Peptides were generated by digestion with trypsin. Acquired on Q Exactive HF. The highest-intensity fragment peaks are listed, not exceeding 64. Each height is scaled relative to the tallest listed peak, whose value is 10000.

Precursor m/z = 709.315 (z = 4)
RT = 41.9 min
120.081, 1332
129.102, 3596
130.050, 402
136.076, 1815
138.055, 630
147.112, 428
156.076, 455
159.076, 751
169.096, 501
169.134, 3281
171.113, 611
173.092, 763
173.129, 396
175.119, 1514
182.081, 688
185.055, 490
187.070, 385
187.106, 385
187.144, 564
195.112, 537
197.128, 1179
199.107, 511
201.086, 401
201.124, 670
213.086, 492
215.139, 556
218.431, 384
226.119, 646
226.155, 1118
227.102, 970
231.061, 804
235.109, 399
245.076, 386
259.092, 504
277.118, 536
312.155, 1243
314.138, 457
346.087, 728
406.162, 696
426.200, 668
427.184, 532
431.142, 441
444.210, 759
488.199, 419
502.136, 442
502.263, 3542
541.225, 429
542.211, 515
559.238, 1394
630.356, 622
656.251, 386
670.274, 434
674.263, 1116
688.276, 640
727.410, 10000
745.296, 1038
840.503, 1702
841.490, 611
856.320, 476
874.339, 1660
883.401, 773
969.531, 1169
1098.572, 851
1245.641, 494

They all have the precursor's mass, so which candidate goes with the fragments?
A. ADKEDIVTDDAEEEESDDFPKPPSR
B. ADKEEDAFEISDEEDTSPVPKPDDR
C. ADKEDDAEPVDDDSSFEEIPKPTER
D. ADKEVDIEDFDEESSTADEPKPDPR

Option C.

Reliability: confident
Peak annotations:
727.410  y6
502.263  y4
169.134  internal-PV-28
840.503  y7
874.339  b8
175.119  y1
559.238  b5
120.081  imm. F
312.155  internal-PVD
197.128  internal-PV
969.531  y8
226.155  internal-PK
674.263  b6
745.296  b7
227.102  internal-EP
1098.572  y9
231.061  internal-DD
883.401  y23^3+
173.092  internal-AE-28
444.210  b4
159.076  a2
346.087  internal-DDD
406.162  internal-FEE
426.200  b4-18
630.356  y5
171.113  internal-PT-28
277.118  internal-FE
427.184  b4-17
542.211  b5-17
199.107  internal-PT
259.092  internal-EE
1245.641  y10
856.320  b8-18
431.142  internal-EDDA
541.225  b5-18
488.199  internal-DKED
201.086  internal-AE
235.109  internal-SF
656.251  b6-18
245.076  internal-ED
187.070  b2